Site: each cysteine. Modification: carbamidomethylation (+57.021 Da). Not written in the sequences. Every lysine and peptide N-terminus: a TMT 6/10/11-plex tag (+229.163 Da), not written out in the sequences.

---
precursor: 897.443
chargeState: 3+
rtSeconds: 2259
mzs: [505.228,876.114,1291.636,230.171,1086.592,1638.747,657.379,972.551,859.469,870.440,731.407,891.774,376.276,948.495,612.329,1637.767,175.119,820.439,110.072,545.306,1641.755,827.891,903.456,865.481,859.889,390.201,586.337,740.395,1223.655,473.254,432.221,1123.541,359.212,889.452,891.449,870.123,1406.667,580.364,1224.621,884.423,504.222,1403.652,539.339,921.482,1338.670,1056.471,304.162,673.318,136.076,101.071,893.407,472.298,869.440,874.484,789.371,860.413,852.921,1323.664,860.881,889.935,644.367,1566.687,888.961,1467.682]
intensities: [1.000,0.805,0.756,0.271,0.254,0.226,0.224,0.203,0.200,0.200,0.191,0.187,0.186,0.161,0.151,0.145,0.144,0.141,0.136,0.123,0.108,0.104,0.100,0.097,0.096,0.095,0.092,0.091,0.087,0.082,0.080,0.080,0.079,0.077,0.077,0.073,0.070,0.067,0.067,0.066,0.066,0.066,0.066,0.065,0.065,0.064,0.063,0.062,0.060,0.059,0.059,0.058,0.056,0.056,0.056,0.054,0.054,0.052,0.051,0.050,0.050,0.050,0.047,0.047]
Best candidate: NELAYQM(ox)EQDHNLQSVLQER
Conf.: 0.99
PTMs: oxidation on M7
Chemical formula: C110[13C]4H181N32[15N]O40S
Matched intensity: 46%
Protein match: ATP-dependent RNA helicase A (Dhx9, A0A8I6ABZ7)
Residues whose order the peaks leave open: N1-E2, M7-Q9
Peak annotations: imm(Q) = 101.07 | imm(H) = 110.07 | imm(Y) = 136.08 | y1 = 175.12 | whole tag = 230.17 | y2 = 304.16 | y3 = 432.22 | b2 = 473.25 | y4 = 545.31 | b3 = 586.34 | y10++ = 612.33 | y5 = 644.37 | b4 = 657.38 | y6 = 731.41 | b5 = 820.44 | y7 = 859.47 | b12++ = 859.89 | parent-CH4SO+++ = 876.11 | parent-H2O+++ = 891.45 | parent-NH3+++ = 891.77 | b6 = 948.50 | y8 = 972.55 | y9 = 1086.59 | y10 = 1223.66 | y11 = 1338.67 | b10 = 1467.68
Likely interfering peptide: CDPAGYYCGFK, 2+, precursor 898.43. Ions: y1 = 376.28 | b2 = 505.23 | y3 = 580.36 | b4 = 673.32 | y4 = 740.40 | b6 = 893.41 | y5 = 903.46 | b7 = 1056.47 | y7 = 1123.54 | y9 = 1291.64 | y10 = 1406.67

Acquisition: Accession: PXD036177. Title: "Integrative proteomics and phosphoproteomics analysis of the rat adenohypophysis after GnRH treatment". Derived from Rattus norvegicus. Conditions of this sample: material: adenohypophysis; multiplexed conditions: negative control and GnRH (gonadorelin) treated. The sample was digested using trypsin. MS instrument: Q Exactive HF | fragmentation: HCD.